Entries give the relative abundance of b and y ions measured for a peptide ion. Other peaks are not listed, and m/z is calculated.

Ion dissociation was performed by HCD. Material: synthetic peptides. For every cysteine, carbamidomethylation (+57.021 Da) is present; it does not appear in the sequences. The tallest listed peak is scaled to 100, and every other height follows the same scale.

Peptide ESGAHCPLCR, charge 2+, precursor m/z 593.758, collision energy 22
'175.119' '11' "y1"
'335.150' '5' "y2"
'345.140' '5' "b4"
'421.692' '52' "y6²⁺"
'482.199' '38' "b5"
'485.721' '59' "y8²⁺"
'529.237' '97' "y9²⁺"
'545.286' '100' "y4"
'642.230' '40' "b6"
'705.317' '93' "y5"
'842.376' '39' "y6"
'1012.398' '7' "b9"

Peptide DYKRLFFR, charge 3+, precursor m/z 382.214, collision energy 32
'175.119' '13' "y1"
'282.150' '1' "b4²⁺"
'322.187' '11' "y2"
'369.724' '18' "y5²⁺"
'433.772' '100' "y6²⁺"
'469.256' '12' "y3"
'515.303' '19' "y7²⁺"
'582.340' '14' "y4"

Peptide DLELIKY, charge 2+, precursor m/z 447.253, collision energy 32
'182.081' '15' "y1"
'229.118' '49' "b2"
'310.176' '100' "y2"
'358.161' '33' "b3"
'423.260' '20' "y3"
'471.245' '8' "b4"
'536.344' '16' "y4"
'665.387' '31' "y5"

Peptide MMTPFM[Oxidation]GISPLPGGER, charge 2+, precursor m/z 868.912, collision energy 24
'175.119' '2' "y1"
'263.088' '7' "b2"
'364.136' '8' "b3"
'418.204' '2' "y4"
'515.257' '30' "y5"
'565.287' '1' "y11²⁺"
'608.257' '1' "b5"
'638.821' '2' "y12²⁺"
'687.348' '100' "y13²⁺"
'725.394' '19' "y7"
'737.872' '43' "y14²⁺"
'755.292' '4' "b6"
'803.392' '1' "y15²⁺"
'812.426' '32' "y8"
'925.398' '6' "b8"
'925.510' '4' "y9"
'982.532' '16' "y10"
'1012.430' '4' "b9"
'1129.567' '8' "y11"
'1222.567' '7' "b11"
'1276.635' '2' "y12"
'1373.688' '15' "y13"
'1474.736' '3' "y14"

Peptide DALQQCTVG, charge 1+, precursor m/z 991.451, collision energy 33
'175.108' '4' "y2"
'187.071' '55' "b2"
'276.155' '5' "y3"
'300.155' '100' "b3"
'428.214' '73' "b4"
'436.186' '14' "y4"
'556.273' '67' "b5"
'564.245' '12' "y5"
'692.303' '2' "y6"
'716.303' '18' "b6"
'817.351' '5' "b7"

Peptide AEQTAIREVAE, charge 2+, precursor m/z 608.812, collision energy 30
'148.060' '74' "y1"
'201.087' '80' "b2"
'219.098' '96' "y2"
'329.146' '27' "b3"
'430.193' '14' "b4"
'450.233' '37' "b8²⁺"
'499.767' '82' "b9²⁺"
'501.230' '18' "b5"
'508.772' '18' "y9²⁺"
'603.310' '49' "y5"
'716.394' '95' "y6"
'787.431' '79' "y7"
'888.479' '100' "y8"
'899.458' '39' "b8"
'998.527' '89' "b9"
'1016.537' '56' "y9"
'1069.564' '30' "b10"

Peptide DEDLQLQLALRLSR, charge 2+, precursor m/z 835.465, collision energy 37
'175.119' '29' "y1"
'245.077' '26' "b2"
'262.151' '7' "y2"
'360.104' '87' "b3"
'375.235' '11' "y3"
'414.774' '1' "y7²⁺"
'473.188' '17' "b4"
'478.804' '5' "y8²⁺"
'531.336' '2' "y4"
'535.346' '8' "y9²⁺"
'599.375' '8' "y10²⁺"
'601.246' '9' "b5"
'644.420' '3' "y5"
'655.917' '100' "y11²⁺"
'713.430' '18' "y12²⁺"
'714.330' '6' "b6"
'715.457' '5' "y6"
'777.952' '51' "y13²⁺"
'828.541' '5' "y7"
'955.473' '2' "b8"
'956.600' '8' "y8"
'1069.684' '7' "y9"
'1197.743' '4' "y10"
'1295.695' '2' "b11"
'1495.812' '3' "b13"

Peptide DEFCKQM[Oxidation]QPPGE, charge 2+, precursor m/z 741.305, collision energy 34
'148.060' '2' "y1"
'205.082' '2' "y2"
'245.077' '17' "b2"
'302.135' '43' "y3"
'392.145' '5' "b3"
'399.187' '100' "y4"
'478.186' '2' "b7²⁺"
'552.176' '3' "b4"
'680.271' '1' "b5"
'808.329' '5' "b6"
'930.435' '3' "y8"
'955.365' '4' "b7"
'1083.423' '6' "b8"
'1090.466' '1' "y9"

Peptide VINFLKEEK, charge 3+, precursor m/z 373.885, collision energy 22
'147.113' '3' "y1"
'213.160' '7' "b2"
'276.155' '7' "y2"
'327.203' '1' "b3"
'397.226' '6' "y6²⁺"
'405.198' '3' "y3"
'454.248' '79' "y7²⁺"
'510.790' '100' "y8²⁺"
'533.293' '6' "y4"
'646.377' '10' "y5"
'793.445' '8' "y6"
'907.488' '3' "y7"